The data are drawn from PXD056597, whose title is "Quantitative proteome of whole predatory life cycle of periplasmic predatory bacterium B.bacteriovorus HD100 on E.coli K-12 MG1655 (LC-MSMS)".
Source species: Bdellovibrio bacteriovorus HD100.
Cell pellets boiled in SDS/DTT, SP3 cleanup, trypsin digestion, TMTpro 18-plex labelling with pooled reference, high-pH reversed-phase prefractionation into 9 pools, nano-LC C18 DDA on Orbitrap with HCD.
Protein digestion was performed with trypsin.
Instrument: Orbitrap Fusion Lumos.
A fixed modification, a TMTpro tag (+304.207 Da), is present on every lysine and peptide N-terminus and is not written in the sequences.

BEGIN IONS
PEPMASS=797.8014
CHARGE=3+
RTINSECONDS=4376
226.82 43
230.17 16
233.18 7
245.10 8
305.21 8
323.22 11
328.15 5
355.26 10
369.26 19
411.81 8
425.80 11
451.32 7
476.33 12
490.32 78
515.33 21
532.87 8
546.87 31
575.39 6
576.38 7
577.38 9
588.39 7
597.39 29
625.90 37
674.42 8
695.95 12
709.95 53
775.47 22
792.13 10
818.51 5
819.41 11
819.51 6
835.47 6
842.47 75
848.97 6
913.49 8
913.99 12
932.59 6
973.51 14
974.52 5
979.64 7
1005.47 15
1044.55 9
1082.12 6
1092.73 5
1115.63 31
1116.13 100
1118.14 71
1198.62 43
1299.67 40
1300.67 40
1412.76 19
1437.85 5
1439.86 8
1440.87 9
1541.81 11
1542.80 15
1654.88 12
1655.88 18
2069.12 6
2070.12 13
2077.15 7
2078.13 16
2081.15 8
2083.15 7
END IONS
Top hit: KIEITGPAMPTEVQLR
Reliability: confident
Other candidates: none in contention
Mods: only the fixed ones; Share of listed intensity explained: 55%; From protein: DUF4097 domain-containing protein (Bd2093, Q6MLC0); Protein positions: 106-121
Fragment annotation: 305.21 -> tag ion, 328.15 -> internal PTE, 369.26 -> b_1^2, 425.80 -> b_2^2, 490.32 -> b_3^2, 515.33 -> y_4, 546.87 -> b_4^2, 588.39 -> b_5-H2O^2, 597.39 -> b_5^2, 625.90 -> b_6^2, 674.42 -> b_7^2, 709.95 -> b_8^2, 775.47 -> b_9^2, 792.13 -> precursor-NH3^3, 842.47 -> y_7, 973.51 -> y_8, 979.64 -> b_3, 1044.55 -> y_9, 1092.73 -> b_4, 1198.62 -> y_11, 1299.67 -> y_12, 1300.67 -> y_12 M+1, 1412.76 -> y_13, 1541.81 -> y_14, 1542.80 -> y_14 M+1, 1654.88 -> y_15, 1655.88 -> y_15 M+1